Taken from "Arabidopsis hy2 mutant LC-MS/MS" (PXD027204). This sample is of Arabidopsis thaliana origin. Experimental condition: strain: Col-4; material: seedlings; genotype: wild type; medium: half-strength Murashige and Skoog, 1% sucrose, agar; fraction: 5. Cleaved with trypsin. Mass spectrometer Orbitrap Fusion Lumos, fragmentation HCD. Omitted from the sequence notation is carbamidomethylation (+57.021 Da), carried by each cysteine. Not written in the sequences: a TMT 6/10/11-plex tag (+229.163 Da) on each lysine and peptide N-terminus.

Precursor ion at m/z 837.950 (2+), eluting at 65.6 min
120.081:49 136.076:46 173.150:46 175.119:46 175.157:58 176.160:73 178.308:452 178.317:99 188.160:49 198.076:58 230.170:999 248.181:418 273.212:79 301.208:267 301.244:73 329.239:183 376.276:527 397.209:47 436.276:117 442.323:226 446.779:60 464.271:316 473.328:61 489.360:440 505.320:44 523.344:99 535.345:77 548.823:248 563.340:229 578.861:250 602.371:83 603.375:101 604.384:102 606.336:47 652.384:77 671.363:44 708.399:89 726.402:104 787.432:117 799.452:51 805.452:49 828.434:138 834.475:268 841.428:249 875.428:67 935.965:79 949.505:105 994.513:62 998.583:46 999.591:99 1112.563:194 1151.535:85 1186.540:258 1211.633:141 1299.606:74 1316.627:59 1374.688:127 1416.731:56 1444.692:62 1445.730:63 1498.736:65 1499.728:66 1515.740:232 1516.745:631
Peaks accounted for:
y1+ 376.276
y2+ 489.360
y3+ 604.384
y5+ 834.475
y6+ 949.505
y7+ 1112.563
y8+ 1211.633
y9+ 1374.688
b1+ 301.208
b2+ 464.271
b3+ 563.340
b4+ 726.402
b5+ 841.428
b8+ 1186.540
b4-H2O+ 708.399
a1+ 273.212
a2+ 436.276
a3+ 535.345
Y immonium 136.076
intact tag 230.170
Possible identities:
* AYVYDTEDLK - 90%
Modifications: only the fixed ones
Share of listed intensity explained: 48%
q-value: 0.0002
Measured neutral mass: 1673.885 Da